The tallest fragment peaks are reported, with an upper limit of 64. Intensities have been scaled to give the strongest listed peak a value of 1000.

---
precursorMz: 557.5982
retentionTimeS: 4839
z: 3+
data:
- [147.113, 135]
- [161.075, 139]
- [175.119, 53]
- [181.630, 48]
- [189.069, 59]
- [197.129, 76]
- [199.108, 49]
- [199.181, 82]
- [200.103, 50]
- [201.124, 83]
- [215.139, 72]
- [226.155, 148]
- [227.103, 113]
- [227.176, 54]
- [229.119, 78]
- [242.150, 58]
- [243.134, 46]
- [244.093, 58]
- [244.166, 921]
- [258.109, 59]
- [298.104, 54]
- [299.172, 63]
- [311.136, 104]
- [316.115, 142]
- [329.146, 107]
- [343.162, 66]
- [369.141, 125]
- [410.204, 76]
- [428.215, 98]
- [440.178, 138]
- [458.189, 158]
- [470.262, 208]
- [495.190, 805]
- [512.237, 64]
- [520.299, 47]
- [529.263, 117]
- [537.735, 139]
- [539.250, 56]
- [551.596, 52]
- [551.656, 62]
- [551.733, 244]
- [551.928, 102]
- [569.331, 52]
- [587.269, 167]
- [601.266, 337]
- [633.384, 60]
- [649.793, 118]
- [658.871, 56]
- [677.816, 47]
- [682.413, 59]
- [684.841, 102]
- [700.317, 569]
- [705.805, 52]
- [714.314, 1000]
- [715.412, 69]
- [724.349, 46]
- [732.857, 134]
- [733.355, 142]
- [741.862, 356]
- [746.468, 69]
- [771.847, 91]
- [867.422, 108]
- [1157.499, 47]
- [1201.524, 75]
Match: GMNTLVGYDLVPEPK + a calcium ion in place of two protons (+37.947 Da) (site open)
Confidence in the match: 90%
Not ruled out: none close
Source protein: Cytochrome c oxidase subunit 5A, mitochondrial (LOC100765757, A0A3L7HNP1)
Protein positions: 69-83
Species: Cricetulus griseus
Fragment annotation: {"y1": 147.113, "a2": 161.075, "b2": 189.069, "y2-H2O": 226.155, "y2": 244.166, "y4": 470.262, "prec-H2O+++": 551.596, "prec-NH3+++": 551.928, "y5": 569.331, "y6": 682.413, "y12++": 684.841, "y13-H2O++": 732.857, "y13-NH3++": 733.355, "y13++": 741.862, "b11": 1201.524}

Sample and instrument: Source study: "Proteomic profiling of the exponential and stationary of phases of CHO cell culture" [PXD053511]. The sample originates from Cricetulus griseus. Proteins were subjected to digestion with trypsin. Instrument = Orbitrap Eclipse; fragmentation = HCD.